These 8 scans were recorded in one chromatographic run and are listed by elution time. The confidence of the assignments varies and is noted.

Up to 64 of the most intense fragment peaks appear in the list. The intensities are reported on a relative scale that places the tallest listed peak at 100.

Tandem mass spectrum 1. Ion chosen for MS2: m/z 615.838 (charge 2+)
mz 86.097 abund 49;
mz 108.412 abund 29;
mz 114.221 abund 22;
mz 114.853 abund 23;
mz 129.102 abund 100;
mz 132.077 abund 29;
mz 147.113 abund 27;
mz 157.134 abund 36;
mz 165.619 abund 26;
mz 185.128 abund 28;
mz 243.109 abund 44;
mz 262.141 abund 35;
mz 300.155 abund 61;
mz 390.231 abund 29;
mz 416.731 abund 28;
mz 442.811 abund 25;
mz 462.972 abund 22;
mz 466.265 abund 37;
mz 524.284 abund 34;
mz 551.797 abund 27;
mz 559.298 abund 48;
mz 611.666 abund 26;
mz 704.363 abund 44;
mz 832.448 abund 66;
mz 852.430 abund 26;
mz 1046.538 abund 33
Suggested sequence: LADVKDQAKDK (prob. 99%)
Formula: C52H91N15O19
Intensity explained: 65%
Cleavages seen: 8 of 10
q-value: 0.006
Precursor neutral mass: 1229.661 Da
Annotation:
y1-H2O	129.102
y7	832.448
b3	300.155
L/I immonium	86.097
y10++	559.298
y6	704.363
y8++	466.265
a2	157.134
y2	262.141
y9	1046.538
y3	390.231
y7++	416.731
b2	185.128
y1	147.113

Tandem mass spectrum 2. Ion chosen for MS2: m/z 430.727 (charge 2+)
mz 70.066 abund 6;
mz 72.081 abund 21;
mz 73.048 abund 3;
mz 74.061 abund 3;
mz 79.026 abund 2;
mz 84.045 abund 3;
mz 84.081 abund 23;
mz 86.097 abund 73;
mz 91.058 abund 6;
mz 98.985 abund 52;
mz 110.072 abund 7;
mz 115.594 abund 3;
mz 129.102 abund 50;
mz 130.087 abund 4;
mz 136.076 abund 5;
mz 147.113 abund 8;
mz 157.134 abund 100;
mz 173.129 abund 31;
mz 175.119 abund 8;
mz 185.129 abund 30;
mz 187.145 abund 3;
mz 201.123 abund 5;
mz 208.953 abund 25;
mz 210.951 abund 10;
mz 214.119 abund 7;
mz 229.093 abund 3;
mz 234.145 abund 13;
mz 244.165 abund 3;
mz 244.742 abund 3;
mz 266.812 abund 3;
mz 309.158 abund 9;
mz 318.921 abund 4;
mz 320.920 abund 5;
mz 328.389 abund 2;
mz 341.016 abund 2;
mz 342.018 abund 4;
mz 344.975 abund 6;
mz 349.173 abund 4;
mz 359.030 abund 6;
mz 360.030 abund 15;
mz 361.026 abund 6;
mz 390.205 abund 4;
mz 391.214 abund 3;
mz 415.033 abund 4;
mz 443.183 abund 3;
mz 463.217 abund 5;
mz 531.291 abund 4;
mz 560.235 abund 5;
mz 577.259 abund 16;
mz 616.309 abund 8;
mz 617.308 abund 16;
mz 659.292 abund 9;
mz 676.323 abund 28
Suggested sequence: AIVNNDSK (prob. 95%)
Formula: C35H61N11O14
Intensity explained: 57%
Cleavages seen: 6 of 7
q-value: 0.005
Precursor neutral mass: 859.439 Da
Annotation:
a2	157.134
L/I immonium	86.097
y1-H2O	129.102
b2	185.129
y6	676.323
K-NH3 immonium	84.081
V immonium	72.081
y5	577.259
y2	234.145
y1	147.113
VN internal	214.119
y4	463.217
y5-NH3	560.235
y1-NH3	130.087
y3	349.173
NN internal	229.093

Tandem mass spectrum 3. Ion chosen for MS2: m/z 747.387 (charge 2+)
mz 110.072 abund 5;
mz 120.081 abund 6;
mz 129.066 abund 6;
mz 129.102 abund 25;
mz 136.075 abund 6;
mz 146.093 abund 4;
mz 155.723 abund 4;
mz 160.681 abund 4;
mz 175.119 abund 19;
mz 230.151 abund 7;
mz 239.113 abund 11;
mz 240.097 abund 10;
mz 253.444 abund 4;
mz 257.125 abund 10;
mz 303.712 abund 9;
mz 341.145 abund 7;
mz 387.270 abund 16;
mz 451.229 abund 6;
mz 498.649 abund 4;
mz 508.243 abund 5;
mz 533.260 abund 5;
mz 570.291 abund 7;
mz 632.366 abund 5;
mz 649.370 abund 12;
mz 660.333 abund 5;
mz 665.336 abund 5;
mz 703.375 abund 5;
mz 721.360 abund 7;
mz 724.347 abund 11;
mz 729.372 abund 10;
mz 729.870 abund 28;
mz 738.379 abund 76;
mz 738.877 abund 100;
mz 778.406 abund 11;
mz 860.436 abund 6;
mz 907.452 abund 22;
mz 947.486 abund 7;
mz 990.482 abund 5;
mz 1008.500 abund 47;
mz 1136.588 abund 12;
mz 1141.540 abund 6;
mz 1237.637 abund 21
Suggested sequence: QQTKTEEFDVIR (prob. 98%)
Formula: C64H104N18O23
Intensity explained: 69%
Cleavages seen: 8 of 11
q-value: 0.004
Precursor neutral mass: 1492.759 Da
Annotation:
precursor-NH3++	738.877
precursor-H2O++	738.379
y8	1008.500
y7	907.452
y10	1237.637
y1	175.119
y3	387.270
y9	1136.588
y5	649.370
b2-H2O	239.113
y6	778.406
b2-NH3	240.097
b2	257.125
TK internal	230.151
b3-NH3	341.145
b5-NH3	570.291
F immonium	120.081
y8-H2O	990.482
b11++	660.333

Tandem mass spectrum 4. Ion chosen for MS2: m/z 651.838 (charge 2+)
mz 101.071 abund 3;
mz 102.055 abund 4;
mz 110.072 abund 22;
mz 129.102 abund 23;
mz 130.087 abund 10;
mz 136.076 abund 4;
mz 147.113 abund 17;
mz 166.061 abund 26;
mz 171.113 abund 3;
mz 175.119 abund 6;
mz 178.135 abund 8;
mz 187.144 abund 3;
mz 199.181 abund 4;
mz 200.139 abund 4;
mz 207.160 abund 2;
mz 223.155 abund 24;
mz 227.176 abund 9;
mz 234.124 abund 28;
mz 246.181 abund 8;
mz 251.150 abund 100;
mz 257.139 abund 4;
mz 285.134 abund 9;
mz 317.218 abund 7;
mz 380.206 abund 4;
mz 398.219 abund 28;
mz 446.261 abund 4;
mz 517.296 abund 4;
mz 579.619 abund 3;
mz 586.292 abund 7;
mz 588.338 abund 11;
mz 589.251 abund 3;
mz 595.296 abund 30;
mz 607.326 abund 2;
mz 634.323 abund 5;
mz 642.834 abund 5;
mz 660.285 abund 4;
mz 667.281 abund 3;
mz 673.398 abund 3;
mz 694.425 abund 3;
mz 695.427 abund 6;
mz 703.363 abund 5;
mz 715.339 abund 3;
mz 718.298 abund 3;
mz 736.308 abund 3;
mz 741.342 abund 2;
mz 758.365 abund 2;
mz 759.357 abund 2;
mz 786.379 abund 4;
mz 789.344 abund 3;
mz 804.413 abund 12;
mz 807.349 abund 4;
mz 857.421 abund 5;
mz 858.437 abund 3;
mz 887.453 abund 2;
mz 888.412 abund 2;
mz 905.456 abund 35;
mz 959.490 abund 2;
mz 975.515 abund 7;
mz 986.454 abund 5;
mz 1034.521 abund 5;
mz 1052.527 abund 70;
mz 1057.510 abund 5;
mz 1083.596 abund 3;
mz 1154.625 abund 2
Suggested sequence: no confident match
Precursor neutral mass: 1301.661 Da

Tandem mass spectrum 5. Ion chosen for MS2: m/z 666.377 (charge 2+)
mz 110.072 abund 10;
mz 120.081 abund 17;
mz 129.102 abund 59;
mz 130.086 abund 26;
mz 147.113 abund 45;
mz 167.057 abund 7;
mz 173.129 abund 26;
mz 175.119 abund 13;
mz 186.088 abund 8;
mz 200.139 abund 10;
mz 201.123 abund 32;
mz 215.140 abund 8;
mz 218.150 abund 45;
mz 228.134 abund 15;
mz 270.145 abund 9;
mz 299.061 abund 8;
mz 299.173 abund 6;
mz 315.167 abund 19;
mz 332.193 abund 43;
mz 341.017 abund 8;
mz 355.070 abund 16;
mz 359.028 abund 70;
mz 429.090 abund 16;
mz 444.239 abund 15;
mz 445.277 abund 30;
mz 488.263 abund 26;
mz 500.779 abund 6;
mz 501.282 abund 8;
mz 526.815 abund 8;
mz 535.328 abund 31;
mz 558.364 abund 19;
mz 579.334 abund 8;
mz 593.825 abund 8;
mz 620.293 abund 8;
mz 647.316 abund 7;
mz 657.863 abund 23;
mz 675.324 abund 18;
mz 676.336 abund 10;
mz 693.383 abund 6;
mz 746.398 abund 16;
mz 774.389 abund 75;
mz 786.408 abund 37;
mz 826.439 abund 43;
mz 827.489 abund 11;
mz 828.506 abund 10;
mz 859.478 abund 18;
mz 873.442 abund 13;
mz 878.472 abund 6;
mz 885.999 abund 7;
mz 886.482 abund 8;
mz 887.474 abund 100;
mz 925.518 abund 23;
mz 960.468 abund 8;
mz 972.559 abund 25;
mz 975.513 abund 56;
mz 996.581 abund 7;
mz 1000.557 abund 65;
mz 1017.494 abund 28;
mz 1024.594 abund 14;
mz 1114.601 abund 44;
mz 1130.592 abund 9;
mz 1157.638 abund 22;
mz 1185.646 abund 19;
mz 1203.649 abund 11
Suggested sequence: FDRNAAVLLNAK (prob. 95%)
Formula: C59H98N18O17
Intensity explained: 61%
Cleavages seen: 7 of 11
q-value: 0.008
Precursor neutral mass: 1330.739 Da
Annotation:
b8	887.474
b7	774.389
b9	1000.557
y1-H2O	129.102
y2	218.150
y1	147.113
b10	1114.601
y3	332.193
y2-NH3	201.123
y10++	535.328
y4	445.277
y1-NH3	130.086
a9	972.559
precursor-NH3++	657.863
a11	1157.638
y3-NH3	315.167
y5	558.364
b11	1185.646
a8	859.478
b6	675.324
F immonium	120.081
a7	746.398
b8++	444.239
LN internal	228.134
y2-H2O	200.139
y10-NH3++	526.815
NA internal	186.088
b9++ M+1	501.282
b9++	500.779
LNA internal	299.173

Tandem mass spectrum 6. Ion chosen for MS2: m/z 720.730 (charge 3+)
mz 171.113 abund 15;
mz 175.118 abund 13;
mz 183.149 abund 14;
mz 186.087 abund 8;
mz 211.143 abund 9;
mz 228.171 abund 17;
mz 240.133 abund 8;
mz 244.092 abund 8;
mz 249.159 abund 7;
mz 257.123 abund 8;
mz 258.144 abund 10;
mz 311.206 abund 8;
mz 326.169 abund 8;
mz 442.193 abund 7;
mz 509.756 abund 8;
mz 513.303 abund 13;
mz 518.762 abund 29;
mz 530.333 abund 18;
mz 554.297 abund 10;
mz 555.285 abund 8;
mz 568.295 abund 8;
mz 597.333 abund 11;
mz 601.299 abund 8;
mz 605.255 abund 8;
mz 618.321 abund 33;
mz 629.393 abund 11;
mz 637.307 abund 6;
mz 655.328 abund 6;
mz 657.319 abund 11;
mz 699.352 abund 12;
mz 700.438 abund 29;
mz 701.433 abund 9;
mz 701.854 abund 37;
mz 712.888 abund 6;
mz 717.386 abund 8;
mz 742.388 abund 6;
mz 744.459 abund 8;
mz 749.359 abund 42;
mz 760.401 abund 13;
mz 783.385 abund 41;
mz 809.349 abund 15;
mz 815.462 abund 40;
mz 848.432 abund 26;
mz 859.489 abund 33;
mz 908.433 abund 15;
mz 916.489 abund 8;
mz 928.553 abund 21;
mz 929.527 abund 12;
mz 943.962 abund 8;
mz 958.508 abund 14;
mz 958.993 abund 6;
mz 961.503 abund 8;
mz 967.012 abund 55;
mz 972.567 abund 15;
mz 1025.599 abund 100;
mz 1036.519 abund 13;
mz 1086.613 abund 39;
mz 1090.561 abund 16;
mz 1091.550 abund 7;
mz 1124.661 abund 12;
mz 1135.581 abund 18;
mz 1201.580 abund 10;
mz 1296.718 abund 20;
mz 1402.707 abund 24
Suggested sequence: unidentified
Precursor neutral mass: 2159.168 Da

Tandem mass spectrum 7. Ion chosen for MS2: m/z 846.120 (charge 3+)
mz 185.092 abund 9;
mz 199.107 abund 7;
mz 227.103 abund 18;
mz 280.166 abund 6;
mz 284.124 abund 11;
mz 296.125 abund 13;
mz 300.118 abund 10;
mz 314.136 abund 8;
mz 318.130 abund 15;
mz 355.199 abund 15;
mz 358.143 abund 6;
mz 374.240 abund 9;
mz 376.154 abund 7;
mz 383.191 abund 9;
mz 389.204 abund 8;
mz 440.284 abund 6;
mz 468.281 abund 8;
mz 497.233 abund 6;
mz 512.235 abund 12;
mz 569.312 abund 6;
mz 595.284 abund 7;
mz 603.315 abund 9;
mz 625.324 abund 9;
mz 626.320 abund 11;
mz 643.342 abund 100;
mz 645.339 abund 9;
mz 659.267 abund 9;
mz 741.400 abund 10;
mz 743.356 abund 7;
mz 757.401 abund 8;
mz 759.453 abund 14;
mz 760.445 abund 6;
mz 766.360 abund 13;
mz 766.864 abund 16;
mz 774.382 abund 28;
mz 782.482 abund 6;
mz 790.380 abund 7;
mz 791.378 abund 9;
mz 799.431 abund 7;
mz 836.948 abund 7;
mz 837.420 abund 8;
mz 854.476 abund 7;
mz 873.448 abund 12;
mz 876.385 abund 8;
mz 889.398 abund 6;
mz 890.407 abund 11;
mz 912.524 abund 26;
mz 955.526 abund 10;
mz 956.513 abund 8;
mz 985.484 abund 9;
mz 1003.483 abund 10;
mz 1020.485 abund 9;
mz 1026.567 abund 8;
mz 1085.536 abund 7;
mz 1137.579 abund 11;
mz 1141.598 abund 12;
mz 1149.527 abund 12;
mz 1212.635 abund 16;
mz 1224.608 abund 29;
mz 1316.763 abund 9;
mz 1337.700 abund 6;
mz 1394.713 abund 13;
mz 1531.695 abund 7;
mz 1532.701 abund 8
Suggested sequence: unknown
Precursor neutral mass: 2535.338 Da
A peptide near this m/z would explain some peaks: TTDVTGSVELPEGVEM(+15.99)VMPGDNLK, charge 3, m/z 845.40; its peaks: b3 318.130, y3 374.240, y6 643.342, y7 774.382, y8 873.448, b9 890.407, y9 1020.485, y10 1149.527

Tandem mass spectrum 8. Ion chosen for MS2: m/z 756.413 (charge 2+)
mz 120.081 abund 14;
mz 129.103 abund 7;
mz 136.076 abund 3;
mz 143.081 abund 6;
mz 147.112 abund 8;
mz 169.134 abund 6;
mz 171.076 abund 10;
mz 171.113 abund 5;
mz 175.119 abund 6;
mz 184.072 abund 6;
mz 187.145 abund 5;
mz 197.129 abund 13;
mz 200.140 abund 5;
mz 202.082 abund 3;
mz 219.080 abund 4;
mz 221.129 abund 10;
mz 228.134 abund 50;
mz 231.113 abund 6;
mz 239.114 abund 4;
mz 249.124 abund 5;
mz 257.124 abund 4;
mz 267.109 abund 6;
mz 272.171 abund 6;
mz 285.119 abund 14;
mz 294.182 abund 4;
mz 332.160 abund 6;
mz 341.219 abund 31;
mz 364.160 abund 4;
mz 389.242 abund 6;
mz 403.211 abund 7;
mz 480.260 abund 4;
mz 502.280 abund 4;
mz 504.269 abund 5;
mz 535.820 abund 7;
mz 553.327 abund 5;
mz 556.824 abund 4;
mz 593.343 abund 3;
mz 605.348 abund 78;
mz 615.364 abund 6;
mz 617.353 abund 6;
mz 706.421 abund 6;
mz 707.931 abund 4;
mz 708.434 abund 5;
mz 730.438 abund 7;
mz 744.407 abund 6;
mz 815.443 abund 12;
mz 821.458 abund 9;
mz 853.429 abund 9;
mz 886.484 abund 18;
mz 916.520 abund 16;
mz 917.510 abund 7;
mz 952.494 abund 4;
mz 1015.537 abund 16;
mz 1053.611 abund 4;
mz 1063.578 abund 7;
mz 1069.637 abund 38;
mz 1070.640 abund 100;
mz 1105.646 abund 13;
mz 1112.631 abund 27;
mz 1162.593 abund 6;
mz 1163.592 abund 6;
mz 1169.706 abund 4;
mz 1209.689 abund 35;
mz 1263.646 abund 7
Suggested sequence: GGSTPPVWIIDLEK (prob. 90%)
Formula: C70H110N16O21
Intensity explained: 31%
Cleavages seen: 9 of 13
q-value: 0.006
Precursor neutral mass: 1510.811 Da
Annotation:
y10++	605.348
y10	1209.689
y9	1112.631
y7	916.520
b4-H2O	285.119
y1	147.112
y1-H2O	129.103
y6	730.438
y5	617.353
y3	389.242
b3-H2O	184.072
y4	504.269
y9++	556.824
PPVW internal	480.260
PPV internal	294.182
PPVWI internal	593.343
b3	202.082

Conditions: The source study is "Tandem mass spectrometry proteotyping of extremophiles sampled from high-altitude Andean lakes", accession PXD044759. Sample details: organism: unclassified Chromatiaceae bacterium; strain: isolate SS13; material: cells. Proteins were subjected to digestion with trypsin. MS/MS acquired on Q Exactive HF.